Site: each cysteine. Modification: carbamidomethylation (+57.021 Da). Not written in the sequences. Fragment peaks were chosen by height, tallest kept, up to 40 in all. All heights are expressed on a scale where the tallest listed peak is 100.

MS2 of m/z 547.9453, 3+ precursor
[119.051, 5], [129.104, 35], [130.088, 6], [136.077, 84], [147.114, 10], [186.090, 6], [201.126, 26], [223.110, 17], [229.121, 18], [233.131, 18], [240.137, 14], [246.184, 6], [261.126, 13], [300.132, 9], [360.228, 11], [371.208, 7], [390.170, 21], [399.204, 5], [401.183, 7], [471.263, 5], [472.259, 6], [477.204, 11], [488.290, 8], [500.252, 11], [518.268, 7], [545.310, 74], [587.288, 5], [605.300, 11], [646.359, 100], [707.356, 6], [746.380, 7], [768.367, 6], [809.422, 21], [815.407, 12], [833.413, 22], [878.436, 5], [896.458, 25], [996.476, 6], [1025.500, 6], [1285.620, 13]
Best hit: VEKPYESYTGQNVK
ID confidence: very high
Molecular formula: C73H112N18O25 | Theoretical neutral mass: 1640.8046 Da | Precursor error: +5.8 ppm | Intensity explained: 87% | Protein match: Vacuolar protein sorting-associated protein 26B (VPS26B, Q4G0F5) | Order not fixed by the main ion series: V1-E2, P4-Y5
Fragment ions: 646.359 -> y6, 136.077 -> Y immonium, 545.310 -> y5, 129.104 -> y1-H2O, 201.126 -> a2, 896.458 -> y8, 833.413 -> b7, 390.170 -> internal PYE, 809.422 -> y7, 229.121 -> b2, 233.131 -> internal PY-CO, 261.126 -> internal PY, 1285.620 -> y11, 815.407 -> b7-H2O, 360.228 -> y3, 477.204 -> internal PYES, 147.114 -> y1, 300.132 -> internal GQN, 488.290 -> y4, 746.380 -> b6, 401.183 -> internal TGQN, 518.268 -> internal EKPY, 186.090 -> internal GQ, 996.476 -> b8, 1025.500 -> y9, 130.088 -> y1-NH3, 707.356 -> y12(2+), 246.184 -> y2, 399.204 -> internal GQNV, 471.263 -> y4-NH3

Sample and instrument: Species sampled: Homo sapiens. The fragmentation method was HCD.